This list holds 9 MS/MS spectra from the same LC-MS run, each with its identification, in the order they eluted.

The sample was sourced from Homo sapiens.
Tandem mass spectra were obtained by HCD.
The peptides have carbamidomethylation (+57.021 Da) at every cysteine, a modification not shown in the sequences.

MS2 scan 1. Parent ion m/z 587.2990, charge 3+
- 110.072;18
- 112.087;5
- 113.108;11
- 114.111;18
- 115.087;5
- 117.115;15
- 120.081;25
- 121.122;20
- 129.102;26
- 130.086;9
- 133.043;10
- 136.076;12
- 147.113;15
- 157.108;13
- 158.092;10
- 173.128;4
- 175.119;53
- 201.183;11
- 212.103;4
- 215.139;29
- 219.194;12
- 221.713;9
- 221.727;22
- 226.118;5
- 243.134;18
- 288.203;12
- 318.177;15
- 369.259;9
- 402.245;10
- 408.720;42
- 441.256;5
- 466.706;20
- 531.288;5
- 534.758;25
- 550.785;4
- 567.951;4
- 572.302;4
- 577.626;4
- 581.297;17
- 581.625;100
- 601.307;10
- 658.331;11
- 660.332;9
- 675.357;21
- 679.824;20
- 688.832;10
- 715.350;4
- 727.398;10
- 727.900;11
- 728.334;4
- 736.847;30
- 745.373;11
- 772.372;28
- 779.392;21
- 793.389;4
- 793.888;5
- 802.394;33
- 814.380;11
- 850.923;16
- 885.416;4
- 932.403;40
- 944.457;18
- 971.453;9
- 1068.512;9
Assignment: RNLGFSPGDREENIR, 99%
PTMs: none; Elemental formula: C73H118N26O25; Observed mass: 1758.875 Da
Explained peaks: 112.09 = imm(R-NH3) | 120.08 = imm(F) | 157.11 = y1-H2O | 158.09 = y1-NH3 | 175.12 = y1 | 288.20 = y2 | 402.25 = y3 | 408.72 = y6^2 | 441.26 = b4 | 531.29 = y4 | 534.76 = y9-NH3^2 | 550.79 = b10^2 | 581.30 = precursor-H2O^3 | 581.63 = precursor-NH3^3 | 658.33 = b6-NH3 | 660.33 = y5 | 675.36 = b6 | 679.82 = b12^2 | 688.83 = y12^2 | 728.33 = b13-NH3^2 | 736.85 = b13^2 | 745.37 = y13^2 | 793.39 = b14^2 | 793.89 = y14-NH3^2 | 802.39 = y14^2 | 944.46 = b9 | 971.45 = y8-NH3 | 1068.51 = y9-NH3

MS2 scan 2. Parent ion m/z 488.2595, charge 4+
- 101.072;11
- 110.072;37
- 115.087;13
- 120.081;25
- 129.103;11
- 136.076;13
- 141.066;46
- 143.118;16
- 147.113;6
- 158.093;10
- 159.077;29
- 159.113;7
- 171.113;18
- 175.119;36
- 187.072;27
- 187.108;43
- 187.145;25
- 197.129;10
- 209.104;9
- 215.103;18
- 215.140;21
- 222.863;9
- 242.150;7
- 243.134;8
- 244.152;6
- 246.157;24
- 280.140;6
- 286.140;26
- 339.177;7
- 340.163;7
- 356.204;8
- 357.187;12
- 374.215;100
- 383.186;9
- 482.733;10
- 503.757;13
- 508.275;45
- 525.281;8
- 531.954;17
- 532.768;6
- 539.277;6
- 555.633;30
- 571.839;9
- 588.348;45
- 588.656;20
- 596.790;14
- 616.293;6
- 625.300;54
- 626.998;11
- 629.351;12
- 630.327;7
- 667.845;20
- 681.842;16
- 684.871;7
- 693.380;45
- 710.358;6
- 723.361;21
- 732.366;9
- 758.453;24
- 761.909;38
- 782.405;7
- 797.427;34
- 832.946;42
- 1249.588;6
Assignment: ADVAAHQDRIDGITIQAR, 99%
PTMs: none; Elemental formula: C81H136N28O28; Observed mass: 1949.009 Da
Explained peaks: 101.07 = imm(Q) | 110.07 = imm(H) | 143.12 = VA-CO internal | 158.09 = y1-NH3 | 159.08 = a2 | 171.11 = VA internal | 175.12 = y1 | 187.07 = b2 | 187.11 = DV-CO internal | 187.15 = IT-CO internal | 197.13 = IT-H2O internal | 209.10 = AH internal | 215.10 = DV internal | 215.14 = IT internal | 242.15 = IQ internal | 244.15 = y4^2 | 246.16 = y2 | 280.14 = AAH internal | 286.14 = b3 | 356.20 = y3-H2O | 357.19 = y3-NH3 | 374.22 = y3 | 482.73 = b9^2 | 508.28 = y13^3 | 531.95 = y14^3 | 539.28 = b10^2 | 555.63 = y15^3 | 571.84 = y10^2 | 588.35 = y5 | 588.66 = y16^3 | 596.79 = b11^2 | 616.29 = b12-H2O^2 | 625.30 = b12^2 | 627.00 = y17^3 | 629.35 = y11^2 | 681.84 = b13^2 | 684.87 = y12-NH3^2 | 693.38 = y12^2 | 723.36 = b14-H2O^2 | 732.37 = b14^2 | 758.45 = y7 | 761.91 = y13^2 | 797.43 = y14^2 | 832.95 = y15^2 | 1249.59 = b12

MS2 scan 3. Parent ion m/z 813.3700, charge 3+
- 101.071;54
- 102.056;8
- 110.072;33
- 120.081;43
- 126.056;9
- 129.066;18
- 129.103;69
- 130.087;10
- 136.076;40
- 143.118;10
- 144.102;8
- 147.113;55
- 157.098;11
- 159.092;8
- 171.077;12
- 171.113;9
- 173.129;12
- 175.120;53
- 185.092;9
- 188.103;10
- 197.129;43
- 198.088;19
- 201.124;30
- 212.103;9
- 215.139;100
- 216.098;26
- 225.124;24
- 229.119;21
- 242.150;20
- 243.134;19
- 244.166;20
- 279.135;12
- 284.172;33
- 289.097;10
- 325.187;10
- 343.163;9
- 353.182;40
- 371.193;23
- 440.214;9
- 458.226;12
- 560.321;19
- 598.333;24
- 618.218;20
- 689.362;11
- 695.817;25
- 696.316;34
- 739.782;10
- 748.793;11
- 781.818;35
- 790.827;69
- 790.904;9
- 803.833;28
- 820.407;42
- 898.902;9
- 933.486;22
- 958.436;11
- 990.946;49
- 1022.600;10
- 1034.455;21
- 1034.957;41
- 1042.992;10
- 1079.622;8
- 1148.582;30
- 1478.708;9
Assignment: EIQSPSSCADSQSQIMEYIHK, 99%
PTMs: only the fixed ones; Elemental formula: C101H160N28O38S2; Observed mass: 2437.088 Da
Explained peaks: 101.07 = imm(Q) | 102.06 = a1 | 110.07 = imm(H) | 129.10 = y1-H2O | 130.09 = y1-NH3 | 136.08 = imm(Y) | 147.11 = y1 | 157.10 = SP-CO internal | 185.09 = SP internal | 188.10 = QS-CO internal | 198.09 = QS-H2O internal | 215.14 = a2 | 216.10 = QS internal | 225.12 = b2-H2O | 242.15 = IQ internal | 243.13 = b2 | 284.17 = y2 | 353.18 = b3-H2O | 371.19 = b3 | 440.21 = b4-H2O | 458.23 = b4 | 560.32 = y4 | 618.22 = PSSCAD internal | 689.36 = y5 | 820.41 = y6 | 898.90 = y15^2 | 933.49 = y7 | 990.95 = y17^2 | 1034.46 = y18^2 | 1034.96 = y18^2 M+1 | 1148.58 = y9 | 1478.71 = y12

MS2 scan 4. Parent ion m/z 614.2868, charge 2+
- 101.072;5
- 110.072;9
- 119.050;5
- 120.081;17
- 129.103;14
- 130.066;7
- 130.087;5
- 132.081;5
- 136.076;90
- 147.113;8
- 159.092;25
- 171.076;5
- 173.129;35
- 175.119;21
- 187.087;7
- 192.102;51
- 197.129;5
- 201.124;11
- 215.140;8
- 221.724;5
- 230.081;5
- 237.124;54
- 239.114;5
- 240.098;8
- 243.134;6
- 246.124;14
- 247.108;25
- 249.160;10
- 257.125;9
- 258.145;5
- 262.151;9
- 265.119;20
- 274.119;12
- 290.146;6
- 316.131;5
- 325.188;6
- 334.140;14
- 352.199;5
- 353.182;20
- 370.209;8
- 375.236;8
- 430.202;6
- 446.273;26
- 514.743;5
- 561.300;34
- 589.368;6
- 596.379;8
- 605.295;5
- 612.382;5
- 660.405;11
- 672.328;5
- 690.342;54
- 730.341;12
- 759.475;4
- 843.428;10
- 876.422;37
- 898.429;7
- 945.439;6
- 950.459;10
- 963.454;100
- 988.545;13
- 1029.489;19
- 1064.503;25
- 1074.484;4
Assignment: YTSWEDALSR, 99%
PTMs: none; Elemental formula: C54H78N14O19; Observed mass: 1226.559 Da
Explained peaks: 136.08 = imm(Y) | 159.09 = imm(W) | 173.13 = LS-CO internal | 175.12 = y1 | 201.12 = LS internal | 237.12 = a2 | 246.12 = SW-CO internal | 247.11 = b2-H2O | 262.15 = y2 | 265.12 = b2 | 274.12 = SW internal | 316.13 = WE internal | 334.14 = b3-H2O | 375.24 = y3 | 430.20 = y7-NH3^2 | 446.27 = y4 | 561.30 = y5 | 672.33 = y6-H2O | 690.34 = y6 | 876.42 = y7 | 945.44 = y8-H2O | 963.45 = y8 | 1064.50 = y9

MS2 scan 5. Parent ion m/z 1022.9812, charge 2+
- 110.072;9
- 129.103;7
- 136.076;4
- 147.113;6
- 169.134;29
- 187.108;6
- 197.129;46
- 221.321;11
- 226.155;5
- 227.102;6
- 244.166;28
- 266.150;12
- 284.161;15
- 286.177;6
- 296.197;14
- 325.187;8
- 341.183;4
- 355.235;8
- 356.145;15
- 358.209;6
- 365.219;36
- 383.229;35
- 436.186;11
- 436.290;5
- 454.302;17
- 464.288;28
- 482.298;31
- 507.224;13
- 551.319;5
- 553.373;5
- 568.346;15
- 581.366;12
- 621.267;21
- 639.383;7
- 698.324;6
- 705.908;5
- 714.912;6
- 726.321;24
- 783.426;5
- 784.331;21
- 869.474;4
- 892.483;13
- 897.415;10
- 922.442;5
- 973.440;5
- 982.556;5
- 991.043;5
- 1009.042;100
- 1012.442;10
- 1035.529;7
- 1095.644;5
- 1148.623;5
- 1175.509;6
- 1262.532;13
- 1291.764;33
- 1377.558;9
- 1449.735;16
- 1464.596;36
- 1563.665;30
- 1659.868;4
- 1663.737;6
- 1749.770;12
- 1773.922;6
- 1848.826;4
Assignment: VPVSVVSDSYDIYNACEK, 99%
PTMs: only the fixed ones; Elemental formula: C89H137N21O32S; Observed mass: 2043.948 Da
Explained peaks: 129.10 = y1-H2O | 136.08 = imm(Y) | 147.11 = y1 | 169.13 = a2 | 187.11 = VS internal | 197.13 = b2 | 266.15 = PVS-H2O internal | 284.16 = PVS internal | 286.18 = VSV internal | 296.20 = b3 | 355.24 = a4 | 365.22 = b4-H2O | 383.23 = b4 | 436.19 = y3 | 454.30 = a5 | 464.29 = b5-H2O | 482.30 = b5 | 507.22 = y4 | 553.37 = a6 | 581.37 = b6 | 621.27 = y5 | 783.43 = b8 | 784.33 = y6 | 897.42 = y7 | 973.44 = y17^2 | 1012.44 = y8 | 1175.51 = y9 | 1262.53 = y10 | 1377.56 = y11 | 1464.60 = y12 | 1563.67 = y13 | 1749.77 = y15 | 1848.83 = y16

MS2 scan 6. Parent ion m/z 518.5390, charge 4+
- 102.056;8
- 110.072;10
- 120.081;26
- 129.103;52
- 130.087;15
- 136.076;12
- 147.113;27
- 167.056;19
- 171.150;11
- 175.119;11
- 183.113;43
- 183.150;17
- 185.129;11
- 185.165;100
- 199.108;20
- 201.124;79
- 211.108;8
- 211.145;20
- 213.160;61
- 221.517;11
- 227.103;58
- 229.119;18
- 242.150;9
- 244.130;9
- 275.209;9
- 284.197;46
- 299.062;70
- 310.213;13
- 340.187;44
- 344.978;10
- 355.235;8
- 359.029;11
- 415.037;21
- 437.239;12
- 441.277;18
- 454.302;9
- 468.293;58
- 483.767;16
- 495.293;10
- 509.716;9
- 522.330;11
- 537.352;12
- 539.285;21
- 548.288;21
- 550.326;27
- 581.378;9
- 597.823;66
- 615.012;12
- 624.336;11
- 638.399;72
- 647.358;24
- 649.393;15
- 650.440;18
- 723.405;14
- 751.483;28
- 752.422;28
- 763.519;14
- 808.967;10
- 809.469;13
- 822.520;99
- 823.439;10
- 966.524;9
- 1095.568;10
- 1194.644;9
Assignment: EVPELPLVVEDKVEGYKK, 99%
PTMs: none; Elemental formula: C95H155N21O30; Observed mass: 2070.127 Da
Explained peaks: 102.06 = a1 | 129.10 = y1-H2O | 130.09 = y1-NH3 | 136.08 = imm(Y) | 147.11 = y1 | 201.12 = a2 | 211.11 = b2-H2O | 229.12 = b2 | 275.21 = y2 | 310.21 = PLV internal | 340.19 = PEL internal | 437.24 = PELP internal | 483.77 = y8^2 | 495.29 = y4 | 539.29 = y9-H2O^2 | 548.29 = y9^2 | 550.33 = PELPL internal | 597.82 = y10^2 | 615.01 = y16^3 | 624.34 = y5 | 647.36 = y11^2 | 649.39 = PELPLV internal | 723.41 = y6 | 752.42 = y13^2 | 808.97 = y14^2 | 809.47 = y14^2 M+1 | 966.52 = y8 | 1095.57 = y9 | 1194.64 = y10

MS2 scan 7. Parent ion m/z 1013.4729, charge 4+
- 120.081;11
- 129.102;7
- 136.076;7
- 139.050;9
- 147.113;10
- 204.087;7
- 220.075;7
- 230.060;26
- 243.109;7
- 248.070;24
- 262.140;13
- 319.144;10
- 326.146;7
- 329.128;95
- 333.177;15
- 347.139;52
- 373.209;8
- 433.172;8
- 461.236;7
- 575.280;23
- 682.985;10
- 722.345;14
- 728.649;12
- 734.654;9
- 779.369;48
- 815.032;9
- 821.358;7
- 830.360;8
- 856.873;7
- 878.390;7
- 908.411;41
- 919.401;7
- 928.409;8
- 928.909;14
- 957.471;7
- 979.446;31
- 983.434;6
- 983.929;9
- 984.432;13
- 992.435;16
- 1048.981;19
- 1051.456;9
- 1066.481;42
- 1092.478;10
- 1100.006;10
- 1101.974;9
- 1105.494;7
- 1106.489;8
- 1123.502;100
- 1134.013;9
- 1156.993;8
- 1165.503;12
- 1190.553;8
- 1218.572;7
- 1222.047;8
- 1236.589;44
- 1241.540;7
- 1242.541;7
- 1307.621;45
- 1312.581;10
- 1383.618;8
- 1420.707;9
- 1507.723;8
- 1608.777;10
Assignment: CSVPGYDASGHVEDLAAEQNTQITSIAIGSAEGFNQADK, 99%
PTMs: only the fixed ones; Elemental formula: C170H264N48O65S; Observed mass: 4049.862 Da
Explained peaks: 120.08 = imm(F) | 129.10 = y1-H2O | 136.08 = imm(Y) | 147.11 = y1 | 220.08 = a2 | 230.06 = b2-H2O | 243.11 = QN internal | 248.07 = b2 | 262.14 = y2 | 319.14 = a3 | 329.13 = b3-H2O | 333.18 = y3 | 347.14 = b3 | 373.21 = TSIA internal | 433.17 = PGYD internal | 461.24 = y4 | 575.28 = y5 | 722.35 = y6 | 779.37 = y7 | 908.41 = y8 | 979.45 = y9 | 1066.48 = y10 | 1092.48 = b21-H2O^2 | 1105.49 = y11-H2O | 1106.49 = y11-H2O M+1 | 1123.50 = y11 | 1156.99 = b22-NH3^2 | 1165.50 = b22^2 | 1218.57 = y12-H2O | 1222.05 = b23^2 | 1236.59 = y12 | 1307.62 = y13 | 1420.71 = y14 | 1608.78 = y16

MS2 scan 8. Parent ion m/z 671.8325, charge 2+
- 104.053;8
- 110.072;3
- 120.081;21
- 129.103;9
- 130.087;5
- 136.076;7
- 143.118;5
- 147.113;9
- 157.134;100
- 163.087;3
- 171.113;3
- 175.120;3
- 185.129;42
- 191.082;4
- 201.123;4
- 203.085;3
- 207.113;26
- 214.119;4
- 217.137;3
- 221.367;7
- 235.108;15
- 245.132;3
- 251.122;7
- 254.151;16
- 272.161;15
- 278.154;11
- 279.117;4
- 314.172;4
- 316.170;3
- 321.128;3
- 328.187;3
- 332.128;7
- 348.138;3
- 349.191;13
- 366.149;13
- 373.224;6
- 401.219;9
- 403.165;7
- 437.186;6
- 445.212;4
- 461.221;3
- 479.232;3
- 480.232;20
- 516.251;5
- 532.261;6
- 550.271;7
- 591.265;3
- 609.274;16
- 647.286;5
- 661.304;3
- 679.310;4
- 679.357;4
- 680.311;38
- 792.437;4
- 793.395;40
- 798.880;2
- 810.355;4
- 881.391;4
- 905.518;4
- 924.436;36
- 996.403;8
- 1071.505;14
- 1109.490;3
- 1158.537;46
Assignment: AISFMLAEMAMK, 99%
PTMs: none; Elemental formula: C59H99N13O16S3; Observed mass: 1341.650 Da
Explained peaks: 104.05 = imm(M) | 120.08 = imm(F) | 129.10 = y1-H2O | 130.09 = y1-NH3 | 147.11 = y1 | 157.13 = a2 | 185.13 = b2 | 201.12 = IS internal | 203.09 = MA internal | 207.11 = SF-CO internal | 217.14 = ML-CO internal | 235.11 = SF internal | 245.13 = ML internal | 251.12 = FM-CO internal | 254.15 = b3-H2O | 272.16 = b3 | 278.15 = y2 | 279.12 = FM internal | 314.17 = LAE internal | 316.17 = MLA internal | 332.13 = AEM internal | 348.14 = SFM-H2O internal | 349.19 = y3 | 366.15 = SFM internal | 401.22 = b4-H2O | 403.17 = AEMA internal | 445.21 = MLAE internal | 479.23 = ISFM internal | 480.23 = y4 | 532.26 = b5-H2O | 550.27 = b5 | 591.27 = y5-H2O | 609.27 = y5 | 680.31 = y6 | 793.40 = y7 | 924.44 = y8 | 1071.51 = y9 | 1158.54 = y10

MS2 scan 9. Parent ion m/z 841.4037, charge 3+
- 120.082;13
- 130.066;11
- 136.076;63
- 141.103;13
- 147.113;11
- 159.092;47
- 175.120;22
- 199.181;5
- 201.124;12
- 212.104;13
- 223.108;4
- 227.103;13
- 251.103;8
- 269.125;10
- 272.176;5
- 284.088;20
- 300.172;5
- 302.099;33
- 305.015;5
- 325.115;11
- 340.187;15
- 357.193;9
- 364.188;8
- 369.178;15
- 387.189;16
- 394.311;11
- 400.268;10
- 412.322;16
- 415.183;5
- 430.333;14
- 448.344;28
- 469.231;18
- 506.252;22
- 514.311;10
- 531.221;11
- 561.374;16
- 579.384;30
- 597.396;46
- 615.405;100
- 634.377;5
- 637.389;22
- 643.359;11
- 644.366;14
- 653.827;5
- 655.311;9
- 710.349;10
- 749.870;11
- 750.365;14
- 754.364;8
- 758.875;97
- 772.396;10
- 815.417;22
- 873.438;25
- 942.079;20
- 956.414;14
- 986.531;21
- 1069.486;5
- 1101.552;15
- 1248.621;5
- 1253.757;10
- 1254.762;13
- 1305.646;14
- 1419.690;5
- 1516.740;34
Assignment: [Acetyl]-WWDSYIIPNGFDLTEENPKR, 99%
PTMs: acetylation on the N-terminus; Elemental formula: C117H164N28O35; Observed mass: 2521.189 Da
Explained peaks: 120.08 = imm(F) | 136.08 = imm(Y) | 159.09 = imm(W) | 175.12 = y1 | 212.10 = PN internal | 223.11 = SY-CO internal | 251.10 = SY internal | 269.13 = PNG internal | 364.19 = SYI internal | 400.27 = y3 | 514.31 = y4 | 531.22 = PNGFD internal | 643.36 = y5 | 710.35 = y12^2 | 749.87 = y13-H2O^2 | 750.37 = y13-NH3^2 | 758.88 = y13^2 | 772.40 = y6 | 815.42 = y14^2 | 873.44 = y7 | 986.53 = y8 | 1101.55 = y9 | 1248.62 = y10 | 1305.65 = y11 | 1419.69 = y12 | 1516.74 = y13